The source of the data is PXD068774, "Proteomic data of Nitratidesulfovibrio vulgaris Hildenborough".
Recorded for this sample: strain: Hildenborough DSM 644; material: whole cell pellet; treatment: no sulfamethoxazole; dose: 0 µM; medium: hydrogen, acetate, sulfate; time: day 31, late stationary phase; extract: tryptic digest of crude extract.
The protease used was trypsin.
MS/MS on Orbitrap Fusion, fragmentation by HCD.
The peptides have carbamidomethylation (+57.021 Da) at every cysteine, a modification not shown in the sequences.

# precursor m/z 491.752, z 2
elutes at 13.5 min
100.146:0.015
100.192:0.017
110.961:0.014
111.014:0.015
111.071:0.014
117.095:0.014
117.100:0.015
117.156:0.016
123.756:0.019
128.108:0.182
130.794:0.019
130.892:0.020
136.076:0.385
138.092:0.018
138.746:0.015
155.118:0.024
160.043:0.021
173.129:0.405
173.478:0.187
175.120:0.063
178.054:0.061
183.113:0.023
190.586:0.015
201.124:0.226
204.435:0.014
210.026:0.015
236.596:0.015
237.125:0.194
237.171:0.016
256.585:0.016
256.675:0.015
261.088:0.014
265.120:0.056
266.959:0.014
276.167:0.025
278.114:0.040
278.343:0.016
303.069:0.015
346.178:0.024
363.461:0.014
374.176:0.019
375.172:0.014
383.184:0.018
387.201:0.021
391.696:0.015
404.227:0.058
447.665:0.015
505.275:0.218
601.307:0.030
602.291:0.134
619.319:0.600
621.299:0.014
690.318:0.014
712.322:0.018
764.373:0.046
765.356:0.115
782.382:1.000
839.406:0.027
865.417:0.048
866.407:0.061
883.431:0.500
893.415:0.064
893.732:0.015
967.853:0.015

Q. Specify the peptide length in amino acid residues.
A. It has 8 residues.

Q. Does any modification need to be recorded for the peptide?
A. None.

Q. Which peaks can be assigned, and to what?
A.
y1 +R: 175.120
y2 +T: 276.167
y3 +Q: 404.227
y4 +T: 505.275
y5 +N: 619.319
y6 +Y: 782.382
y6^2+: 391.696
y7 +T: 883.431
b2 +VT: 201.124
y3-17: 387.201
y5-18: 601.307
y5-17: 602.291
y6-18: 764.373
y6-17: 765.356
y6-17^2+: 383.184
y7-18: 865.417
y7-17: 866.407
b2-18: 183.113
b3-18: 346.178
b6-17: 690.318
a2: 173.129
internal TY-28: 237.125
internal TY: 265.120
internal YN: 278.114
imm Y: 136.076

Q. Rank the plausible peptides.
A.
1. VTYNTQTR, firm

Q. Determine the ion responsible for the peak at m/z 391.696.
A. mz=391.696; ion=y6^2+; description=the last 6 residues (YNTQTR), charge 2+

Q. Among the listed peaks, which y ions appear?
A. y1, y2, y3, y4, y5, y6 and y7.